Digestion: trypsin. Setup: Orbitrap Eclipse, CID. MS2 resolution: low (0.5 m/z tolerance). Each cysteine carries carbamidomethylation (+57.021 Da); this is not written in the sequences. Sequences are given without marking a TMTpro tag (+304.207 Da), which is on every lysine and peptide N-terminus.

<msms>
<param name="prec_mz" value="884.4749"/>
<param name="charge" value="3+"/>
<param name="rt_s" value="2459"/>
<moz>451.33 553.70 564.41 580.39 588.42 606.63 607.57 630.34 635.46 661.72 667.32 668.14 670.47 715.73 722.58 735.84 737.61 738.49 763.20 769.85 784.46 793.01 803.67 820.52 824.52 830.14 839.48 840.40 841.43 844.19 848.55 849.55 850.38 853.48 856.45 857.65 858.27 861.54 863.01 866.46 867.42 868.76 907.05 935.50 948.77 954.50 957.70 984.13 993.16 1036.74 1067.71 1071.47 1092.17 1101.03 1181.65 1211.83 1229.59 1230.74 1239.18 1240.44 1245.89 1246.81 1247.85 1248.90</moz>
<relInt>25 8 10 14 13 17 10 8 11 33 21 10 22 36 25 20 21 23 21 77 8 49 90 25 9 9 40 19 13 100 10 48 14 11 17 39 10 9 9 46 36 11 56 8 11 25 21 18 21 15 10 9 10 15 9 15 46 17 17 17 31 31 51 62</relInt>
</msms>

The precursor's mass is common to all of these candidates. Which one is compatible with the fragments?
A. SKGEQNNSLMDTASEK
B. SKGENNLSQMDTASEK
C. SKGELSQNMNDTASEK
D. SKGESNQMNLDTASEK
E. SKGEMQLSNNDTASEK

D

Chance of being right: 99%
Assignments: y1 = 451.33, y2 = 580.39, b6++ = 606.63, y3 = 667.32, y3 iso1 = 668.14, b7++ = 670.47, b8++ = 735.84, y4 = 738.49, b9++ = 793.01, b2 = 824.52, y5 = 839.48, y5 iso1 = 840.40, b10++ = 849.55, b11++ = 907.05, y6 = 954.50, b12++ = 957.70, b13-H2O++ = 984.13, b13++ = 993.16, b14++ = 1036.74, y7 = 1067.71, b15-H2O++ = 1092.17, b15++ = 1101.03, y8 = 1181.65, b6 = 1211.83